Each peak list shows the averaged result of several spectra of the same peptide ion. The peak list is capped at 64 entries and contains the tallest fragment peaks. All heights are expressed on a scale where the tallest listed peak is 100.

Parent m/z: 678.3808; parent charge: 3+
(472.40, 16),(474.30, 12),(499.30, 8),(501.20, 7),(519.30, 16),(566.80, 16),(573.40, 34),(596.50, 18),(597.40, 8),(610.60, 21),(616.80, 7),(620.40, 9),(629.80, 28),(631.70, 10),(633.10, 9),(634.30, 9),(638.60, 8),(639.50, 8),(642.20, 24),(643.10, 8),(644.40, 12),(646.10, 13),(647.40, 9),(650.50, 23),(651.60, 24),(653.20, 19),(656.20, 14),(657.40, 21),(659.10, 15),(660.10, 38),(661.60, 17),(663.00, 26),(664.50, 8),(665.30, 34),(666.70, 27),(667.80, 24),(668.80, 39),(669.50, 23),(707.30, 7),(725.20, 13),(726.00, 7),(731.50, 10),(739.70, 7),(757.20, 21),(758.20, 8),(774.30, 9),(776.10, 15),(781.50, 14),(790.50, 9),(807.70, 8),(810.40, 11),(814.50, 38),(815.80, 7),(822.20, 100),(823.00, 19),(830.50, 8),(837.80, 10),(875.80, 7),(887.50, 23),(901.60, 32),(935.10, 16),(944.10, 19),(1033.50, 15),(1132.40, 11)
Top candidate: YGNAITAGDLGVSGALTVLLK - 99%
Modified residues: none
Formula: C91H153N23O29
Calculated mass: 2032.1205 Da
Share of listed intensity explained: 37%
Protein match: C-1-tetrahydrofolate synthase, mitochondrial (ade9, O43007)
Taxon: Schizosaccharomyces pombe
Order taken from the database: Y1-I5, A7-G11, G14-L16, V18-L19
Fragment assignments: 472.40 y4 | 573.40 y5 | 814.50 y8 | 901.60 y9 | 707.30 y15^2 | 519.30 b5 | 620.40 b6 | 1033.50 b11 | 1132.40 b12 | 566.80 b12^2 | 610.60 b13^2 | 781.50 b17^2 | 887.50 b19^2 | 944.10 b20^2 | 665.30 b15-18^2 | 822.20 b18-18^2

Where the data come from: The sample was taken from Schizosaccharomyces pombe. Fragmentation by CID. MS2 resolution: low (0.5 m/z tolerance).